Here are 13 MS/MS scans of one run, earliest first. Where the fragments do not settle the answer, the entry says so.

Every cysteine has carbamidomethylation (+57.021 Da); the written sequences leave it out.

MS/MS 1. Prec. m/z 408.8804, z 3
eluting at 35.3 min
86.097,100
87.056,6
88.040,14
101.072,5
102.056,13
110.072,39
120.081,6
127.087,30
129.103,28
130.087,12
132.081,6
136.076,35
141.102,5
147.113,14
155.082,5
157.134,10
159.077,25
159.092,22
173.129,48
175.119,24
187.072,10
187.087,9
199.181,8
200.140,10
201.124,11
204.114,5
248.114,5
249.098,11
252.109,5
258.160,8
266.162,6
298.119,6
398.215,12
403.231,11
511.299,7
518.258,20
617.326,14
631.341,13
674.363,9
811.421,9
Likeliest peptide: VWQHYIGGHK
Assignment confidence: probable
Alternative assignments: none
Matched intensity: 49%
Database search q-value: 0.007
Fragment annotation: 147.113 y(1), 398.215 y(4), 511.299 y(5), 674.363 y(6), 811.421 y(7), 129.103 y(1)-H2O, 130.087 y(1)-NH3, 266.162 y(2)-H2O, 258.160 a(2), 252.109 GGH internal, 86.097 Imm-L/I, 101.072 Imm-Q, 110.072 Imm-H, 136.076 Imm-Y, 159.092 Imm-W

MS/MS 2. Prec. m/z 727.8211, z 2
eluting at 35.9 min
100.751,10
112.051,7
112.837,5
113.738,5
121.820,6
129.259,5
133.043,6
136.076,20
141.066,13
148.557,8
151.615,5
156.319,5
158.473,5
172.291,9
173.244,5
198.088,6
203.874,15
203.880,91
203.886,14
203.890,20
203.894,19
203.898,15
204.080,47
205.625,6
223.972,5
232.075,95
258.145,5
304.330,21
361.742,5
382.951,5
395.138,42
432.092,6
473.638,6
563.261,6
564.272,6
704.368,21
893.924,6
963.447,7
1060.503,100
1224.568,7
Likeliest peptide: CAYPGSDSASVANR
Assignment confidence: favoured
Alternative assignments: none
Fragment annotation: 704.368 y(7), 963.447 y(10), 1060.503 y(11), 232.075 b(2), 395.138 b(3), 133.043 a(1), 204.080 a(2), 258.145 ASV internal, 136.076 Imm-Y

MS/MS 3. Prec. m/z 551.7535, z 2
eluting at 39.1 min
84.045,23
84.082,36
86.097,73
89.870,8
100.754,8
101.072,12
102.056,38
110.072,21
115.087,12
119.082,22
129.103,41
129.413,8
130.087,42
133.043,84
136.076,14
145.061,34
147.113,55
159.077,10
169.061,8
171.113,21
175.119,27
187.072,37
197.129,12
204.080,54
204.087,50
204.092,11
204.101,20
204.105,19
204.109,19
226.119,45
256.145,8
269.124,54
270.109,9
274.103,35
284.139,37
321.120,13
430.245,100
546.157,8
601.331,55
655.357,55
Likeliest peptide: EGTCPQPWK
Assignment confidence: favoured
Alternative assignments: none
Fragment annotation: 147.113 y(1), 430.245 y(3), 655.357 y(5), 187.072 b(2), 129.103 y(1)-H2O, 130.087 y(1)-NH3, 169.061 b(2)-H2O, 270.109 b(3)-H2O, 102.056 a(1), 159.077 a(2), 84.045 Imm-E-H2O, 84.082 Imm-K-NH3, 101.072 Imm-Q, 133.043 Imm-C(cam)

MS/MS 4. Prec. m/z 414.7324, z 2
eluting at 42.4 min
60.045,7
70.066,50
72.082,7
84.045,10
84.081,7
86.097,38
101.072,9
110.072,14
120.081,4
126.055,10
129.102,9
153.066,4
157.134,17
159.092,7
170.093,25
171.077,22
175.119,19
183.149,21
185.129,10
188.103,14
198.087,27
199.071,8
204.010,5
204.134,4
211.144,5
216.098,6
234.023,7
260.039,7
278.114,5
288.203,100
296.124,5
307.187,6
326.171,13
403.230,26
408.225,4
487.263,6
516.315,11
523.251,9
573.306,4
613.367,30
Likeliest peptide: QSPIDIR
Assignment confidence: probable
Alternative assignments: none
Matched intensity: 70%
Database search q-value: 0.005
Fragment annotation: 175.119 y(1), 288.203 y(2), 403.230 y(3), 516.315 y(4), 613.367 y(5), 307.187 y(5)++, 216.098 b(2), 198.087 b(2)-H2O, 199.071 b(2)-NH3, 296.124 b(3)-NH3, 408.225 b(4)-H2O, 523.251 b(5)-H2O, 101.072 a(1), 188.103 a(2), 183.149 PI-CO internal, 211.144 PI internal, 326.171 PID internal, 60.045 Imm-S, 70.066 Imm-P, 84.045 Imm-Q-NH3, 86.097 Imm-L/I

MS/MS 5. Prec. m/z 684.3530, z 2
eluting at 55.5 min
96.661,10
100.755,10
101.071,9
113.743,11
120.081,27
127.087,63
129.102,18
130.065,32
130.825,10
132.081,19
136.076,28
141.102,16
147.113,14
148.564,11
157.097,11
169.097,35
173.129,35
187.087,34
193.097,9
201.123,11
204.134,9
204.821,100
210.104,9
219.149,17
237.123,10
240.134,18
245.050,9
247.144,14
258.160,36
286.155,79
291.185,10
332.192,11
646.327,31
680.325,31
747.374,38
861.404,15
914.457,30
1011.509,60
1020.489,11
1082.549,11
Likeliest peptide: VWAPPEQIDQGK
Assignment confidence: probable
Alternative assignments: none
Matched intensity: 32%
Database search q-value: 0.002
Fragment annotation: 147.113 y(1), 204.134 y(2), 332.192 y(3), 914.457 y(8), 1011.509 y(9), 1082.549 y(10), 286.155 b(2), 129.102 y(1)-H2O, 258.160 a(2), 680.325 PPEQID internal, 101.071 Imm-Q

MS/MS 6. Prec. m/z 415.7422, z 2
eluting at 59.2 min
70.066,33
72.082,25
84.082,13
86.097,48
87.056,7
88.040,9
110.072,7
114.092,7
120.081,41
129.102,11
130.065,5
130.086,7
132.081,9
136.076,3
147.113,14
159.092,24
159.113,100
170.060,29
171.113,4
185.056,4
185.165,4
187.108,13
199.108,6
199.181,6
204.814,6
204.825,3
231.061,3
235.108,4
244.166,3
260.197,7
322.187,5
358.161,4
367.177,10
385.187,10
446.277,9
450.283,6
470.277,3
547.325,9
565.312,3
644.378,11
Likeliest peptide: VSPTWIK
Assignment confidence: probable
Alternative assignments: none
Matched intensity: 67%
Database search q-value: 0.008
Fragment annotation: 147.113 y(1), 260.197 y(2), 446.277 y(3), 547.325 y(4), 644.378 y(5), 187.108 b(2), 129.102 y(1)-H2O, 130.086 y(1)-NH3, 159.113 a(2), 171.113 PT-CO internal, 199.108 PT internal, 367.177 PTW-H2O internal, 385.187 PTW internal, 70.066 Imm-P, 72.082 Imm-V, 84.082 Imm-K-NH3, 86.097 Imm-L/I, 159.092 Imm-W

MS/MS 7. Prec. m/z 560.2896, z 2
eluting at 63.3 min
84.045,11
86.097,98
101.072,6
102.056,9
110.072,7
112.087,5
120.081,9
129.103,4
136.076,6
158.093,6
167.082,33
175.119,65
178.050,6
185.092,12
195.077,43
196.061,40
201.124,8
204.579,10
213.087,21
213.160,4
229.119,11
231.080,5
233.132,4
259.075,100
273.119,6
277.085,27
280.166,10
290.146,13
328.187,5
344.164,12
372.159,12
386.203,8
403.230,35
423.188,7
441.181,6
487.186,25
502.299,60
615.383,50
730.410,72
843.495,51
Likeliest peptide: M(+15.99)EDILEVVR
Assignment confidence: uncertain
Alternative assignments: M(+15.99)EIDLEVVR [outside chance]
These differ by one swap of neighbours.
Fragment annotation, assuming the first: 175.119 y(1), 502.299 y(4), 615.383 y(5), 843.495 y(7), 277.085 b(2), 158.093 y(1)-NH3, 213.087 b(2)-CH4SO, 259.075 b(2)-H2O, 487.186 b(4)-H2O, 201.124 DI-CO internal, 229.119 DI internal, 328.187 EVV internal, 84.045 Imm-E-H2O, 86.097 Imm-L/I, 102.056 Imm-E, 112.087 Imm-R-NH3

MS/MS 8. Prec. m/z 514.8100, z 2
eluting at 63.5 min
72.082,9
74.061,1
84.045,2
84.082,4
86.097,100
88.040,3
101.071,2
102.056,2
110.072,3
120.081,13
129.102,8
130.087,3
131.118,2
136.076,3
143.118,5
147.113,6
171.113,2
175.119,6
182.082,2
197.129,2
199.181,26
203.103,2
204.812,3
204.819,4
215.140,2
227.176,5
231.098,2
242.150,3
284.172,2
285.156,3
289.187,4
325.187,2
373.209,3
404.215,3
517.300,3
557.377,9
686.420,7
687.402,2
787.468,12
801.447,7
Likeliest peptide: LQTVQLGAAK
Assignment confidence: uncertain
Alternative assignments: none
Fragment annotation: 147.113 y(1), 289.187 y(3), 686.420 y(7), 787.468 y(8), 242.150 b(2), 129.102 y(1)-H2O, 130.087 y(1)-NH3, 325.187 b(3)-H2O, 143.118 LG-CO internal, 171.113 LG internal, 72.082 Imm-V, 74.061 Imm-T, 84.045 Imm-Q-NH3, 84.082 Imm-K-NH3, 86.097 Imm-L/I, 101.071 Imm-Q

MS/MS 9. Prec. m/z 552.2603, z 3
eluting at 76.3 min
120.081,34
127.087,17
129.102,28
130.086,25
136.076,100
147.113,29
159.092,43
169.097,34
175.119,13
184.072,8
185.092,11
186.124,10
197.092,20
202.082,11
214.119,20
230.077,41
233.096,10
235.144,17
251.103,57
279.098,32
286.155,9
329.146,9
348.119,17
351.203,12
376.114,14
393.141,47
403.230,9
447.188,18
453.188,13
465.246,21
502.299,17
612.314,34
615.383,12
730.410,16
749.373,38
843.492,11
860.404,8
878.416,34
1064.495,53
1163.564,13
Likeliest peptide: not identified

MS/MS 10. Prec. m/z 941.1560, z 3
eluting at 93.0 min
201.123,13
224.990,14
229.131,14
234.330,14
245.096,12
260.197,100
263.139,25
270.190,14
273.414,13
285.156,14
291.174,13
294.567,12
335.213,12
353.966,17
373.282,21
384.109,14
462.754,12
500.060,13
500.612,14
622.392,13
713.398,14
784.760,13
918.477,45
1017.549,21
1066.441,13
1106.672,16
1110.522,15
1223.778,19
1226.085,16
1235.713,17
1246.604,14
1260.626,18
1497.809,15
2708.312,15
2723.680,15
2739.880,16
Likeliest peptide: no confident match

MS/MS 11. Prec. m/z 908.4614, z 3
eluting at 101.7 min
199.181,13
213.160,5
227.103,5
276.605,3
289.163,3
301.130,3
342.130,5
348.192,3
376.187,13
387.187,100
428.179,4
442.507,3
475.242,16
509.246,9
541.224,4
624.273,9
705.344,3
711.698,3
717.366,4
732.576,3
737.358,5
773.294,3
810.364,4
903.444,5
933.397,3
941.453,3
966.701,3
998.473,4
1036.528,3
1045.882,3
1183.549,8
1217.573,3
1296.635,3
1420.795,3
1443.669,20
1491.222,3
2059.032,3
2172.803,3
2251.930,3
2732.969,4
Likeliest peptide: LIPADGSLETGLLPEDAQWEIWNR
Assignment confidence: probable
Alternative assignments: none
Matched intensity: 61%
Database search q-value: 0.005
Fragment annotation: 289.163 y(2), 475.242 y(3), 717.366 y(5), 903.444 y(6), 1217.573 y(9), 1443.669 y(11), 1296.635 y(23)-H2O++, 1036.528 b(11)-H2O, 199.181 a(2), 342.130 PED internal, 387.187 GSLE internal, 428.179 PADGS internal, 541.224 PEDAQ internal

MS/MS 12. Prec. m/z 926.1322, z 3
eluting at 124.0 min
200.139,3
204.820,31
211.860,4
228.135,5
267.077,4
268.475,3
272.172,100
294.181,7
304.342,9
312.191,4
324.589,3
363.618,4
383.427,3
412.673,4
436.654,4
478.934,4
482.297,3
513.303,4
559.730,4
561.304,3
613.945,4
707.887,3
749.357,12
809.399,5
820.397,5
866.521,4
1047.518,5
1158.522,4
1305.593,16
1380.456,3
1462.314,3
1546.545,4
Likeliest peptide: CDGLLHISDFFPTLINLAGGTFDPR
Assignment confidence: probable
Alternative assignments: none
Matched intensity: 61%
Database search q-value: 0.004
Fragment annotation: 272.172 y(2), 749.357 y(7), 820.397 y(8), 1047.518 y(10), 809.399 b(7), 1158.522 b(10), 1305.593 b(11), 200.139 IN-CO internal, 228.135 IN internal, 294.181 PTL-H2O internal, 312.191 PTL internal

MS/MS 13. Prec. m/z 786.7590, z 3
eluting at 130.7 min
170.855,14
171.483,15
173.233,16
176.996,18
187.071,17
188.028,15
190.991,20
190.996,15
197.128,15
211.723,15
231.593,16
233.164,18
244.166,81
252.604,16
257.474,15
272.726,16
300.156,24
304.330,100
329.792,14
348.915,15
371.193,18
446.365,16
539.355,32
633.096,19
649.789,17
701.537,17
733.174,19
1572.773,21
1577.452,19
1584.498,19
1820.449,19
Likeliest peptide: no reliable match

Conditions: Digested with trypsin. Data were collected on Q Exactive.